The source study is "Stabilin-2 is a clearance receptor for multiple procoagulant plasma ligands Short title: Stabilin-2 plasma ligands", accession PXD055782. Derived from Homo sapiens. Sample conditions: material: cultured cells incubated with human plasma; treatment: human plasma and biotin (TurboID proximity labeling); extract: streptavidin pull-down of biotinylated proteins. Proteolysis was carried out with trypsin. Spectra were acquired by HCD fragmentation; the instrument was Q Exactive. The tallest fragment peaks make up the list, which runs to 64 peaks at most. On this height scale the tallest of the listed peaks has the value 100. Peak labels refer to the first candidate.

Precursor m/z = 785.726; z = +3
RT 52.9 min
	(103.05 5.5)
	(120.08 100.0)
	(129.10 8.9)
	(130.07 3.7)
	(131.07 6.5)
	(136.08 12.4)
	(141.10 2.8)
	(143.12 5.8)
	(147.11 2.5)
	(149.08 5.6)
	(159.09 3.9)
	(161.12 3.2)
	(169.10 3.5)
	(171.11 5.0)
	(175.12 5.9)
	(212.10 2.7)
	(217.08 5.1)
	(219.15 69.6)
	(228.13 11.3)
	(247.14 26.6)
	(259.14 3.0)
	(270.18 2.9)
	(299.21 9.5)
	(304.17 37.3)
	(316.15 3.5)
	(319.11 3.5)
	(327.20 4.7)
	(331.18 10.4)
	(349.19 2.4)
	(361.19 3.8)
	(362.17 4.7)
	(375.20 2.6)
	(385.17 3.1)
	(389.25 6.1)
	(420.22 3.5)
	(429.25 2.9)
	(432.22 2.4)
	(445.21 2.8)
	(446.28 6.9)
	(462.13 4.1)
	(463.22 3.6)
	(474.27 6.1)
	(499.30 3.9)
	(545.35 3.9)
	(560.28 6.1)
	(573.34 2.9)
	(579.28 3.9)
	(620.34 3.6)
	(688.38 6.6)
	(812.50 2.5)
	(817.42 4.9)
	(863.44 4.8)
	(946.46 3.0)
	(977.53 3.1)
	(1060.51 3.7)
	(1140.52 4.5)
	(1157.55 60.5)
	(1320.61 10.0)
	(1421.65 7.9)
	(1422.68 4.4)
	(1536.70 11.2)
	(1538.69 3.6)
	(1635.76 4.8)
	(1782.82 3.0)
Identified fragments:
175.12: y1
432.22: y3
560.28: y4
688.38: y5
817.42: y6
946.46: y7
1060.51: y8
1157.55: y9
579.28: y9++
1320.61: y10
1421.65: y11
1536.70: y12
1635.76: y13
1782.82: y14
247.14: b2
304.17: b3
474.27: b5
573.34: b6
1140.52: y9-NH3
219.15: a2
446.28: a5
143.12: internal GL-CO
171.11: internal GL
212.10: internal PN
217.08: internal DT
228.13: internal GLG
270.18: internal VGL
316.15: internal VDT
327.20: internal VGLG
463.22: internal FVDT
120.08: immonium F
136.08: immonium Y
Possible peptides:
  FVGLGVFVDTYPNEEKQQER, probability 98%
PTMs: none
Formula: C106H159N27O34
Calculated monoisotopic mass: 2354.1543 Da
Explained intensity: 76%
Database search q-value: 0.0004
Protein match: VIP36-like protein (LMAN2L, Q9H0V9)
Protein positions: 151-170